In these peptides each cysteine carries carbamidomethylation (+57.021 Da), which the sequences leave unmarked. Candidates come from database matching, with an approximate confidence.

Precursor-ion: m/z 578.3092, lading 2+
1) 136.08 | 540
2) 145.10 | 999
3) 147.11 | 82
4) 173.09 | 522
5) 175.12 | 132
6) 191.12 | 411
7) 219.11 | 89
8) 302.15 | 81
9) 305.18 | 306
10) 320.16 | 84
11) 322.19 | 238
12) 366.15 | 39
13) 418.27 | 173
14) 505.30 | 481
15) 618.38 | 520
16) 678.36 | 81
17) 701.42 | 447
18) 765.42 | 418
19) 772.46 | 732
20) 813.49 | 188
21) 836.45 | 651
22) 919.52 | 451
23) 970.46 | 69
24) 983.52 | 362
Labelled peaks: 147.11: y(1), 305.18: y(3), 418.27: y(4), 505.30: y(5), 618.38: y(6), 765.42: y(7), 836.45: y(8), 983.52: y(9), 173.09: b(2), 320.16: b(3), 701.42: y(7)-CH4SO, 772.46: y(8)-CH4SO, 919.52: y(9)-CH4SO, 302.15: b(3)-H2O, 145.10: a(2), 191.12: internal AF-CO, 219.11: internal AF, 366.15: internal FAM(ox)
Matches:
1) TAFAM(ox)LSLGTK	99%
PTMs: oxidation on M5 | Formula: C51H86N12O16S | Share of listed intensity explained: 85% | Protein: Alpha-1-antitrypsin (SERPINA1, P01009) | Residues: 83-93 | Stretches of unproven order: T1-A2, G9-T10

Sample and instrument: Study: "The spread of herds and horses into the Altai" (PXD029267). Species sampled: Homo sapiens. Ancient human dental calculus from Bronze and Iron Age burials was analysed by shotgun proteomics to detect dietary (dairy) proteins and their animal sources over time. Samples span the Early Bronze Age to the Late Iron Age, and some individuals were extracted twice with different protocols. Sample conditions: material: dental calculus (ancient). Proteolysis was carried out with trypsin. Recorded on Q Exactive HF.